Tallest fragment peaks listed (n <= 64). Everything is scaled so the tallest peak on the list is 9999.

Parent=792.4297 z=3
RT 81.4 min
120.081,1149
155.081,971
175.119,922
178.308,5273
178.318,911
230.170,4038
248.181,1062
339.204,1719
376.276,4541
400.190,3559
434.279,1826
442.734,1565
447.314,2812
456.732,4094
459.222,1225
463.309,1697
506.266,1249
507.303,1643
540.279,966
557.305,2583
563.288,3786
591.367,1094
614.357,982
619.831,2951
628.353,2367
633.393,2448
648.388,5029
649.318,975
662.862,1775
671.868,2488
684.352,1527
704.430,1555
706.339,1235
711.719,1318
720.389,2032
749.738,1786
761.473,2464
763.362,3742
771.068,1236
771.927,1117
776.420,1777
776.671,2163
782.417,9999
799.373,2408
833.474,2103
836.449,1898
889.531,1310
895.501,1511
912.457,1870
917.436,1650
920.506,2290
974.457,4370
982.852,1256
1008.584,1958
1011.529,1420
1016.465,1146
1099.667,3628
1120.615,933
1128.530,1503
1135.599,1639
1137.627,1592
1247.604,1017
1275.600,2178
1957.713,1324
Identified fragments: {"y7": 782.417, "b6^2": 456.732, "whole tag": 230.170, "b8^2": 563.288, "b5^2": 400.190, "b9^2": 619.831, "y5": 557.305, "b5": 799.373, "y9": 1008.584, "b6": 912.457, "int LPQ": 339.204, "y10": 1137.627, "b10^2": 684.352, "y8": 895.501, "b7": 1011.529, "b7^2": 506.266, "y5-17": 540.279, "y1": 175.119}
What it could be:
- [+229.1629]-HGC[+57.0215]TNIVNLELLPQPPSTR (99%)
Calculated monoisotopic mass: 2374.2630 Da
Error: +1.8 ppm
Explained intensity: 35%
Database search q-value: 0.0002
Stretches of unproven order: H1-N5, P13-Q14, P15-T18
Probably co-isolated: [+229.1629]-SSGGMGGPGGPGFPLQIGQSK[+229.1629], charge 3, m/z 792.09; its peaks: y1 376.276, y2 463.309, y3 591.367, y4 648.388, b5 649.318, b6 706.339, y5 761.473, b7 763.362, y6 889.531, b9 917.436, b10 974.457, y8 1099.667, b12 1128.530, b13 1275.600

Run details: The biological material was derived from Arabidopsis thaliana. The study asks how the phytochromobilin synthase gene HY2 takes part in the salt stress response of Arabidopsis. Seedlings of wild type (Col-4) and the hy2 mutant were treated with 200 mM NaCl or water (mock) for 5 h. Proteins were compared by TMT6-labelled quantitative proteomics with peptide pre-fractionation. The peptides come from proteins digested with trypsin. The mass spectrometer used was Orbitrap Fusion Lumos, with HCD as the fragmentation method.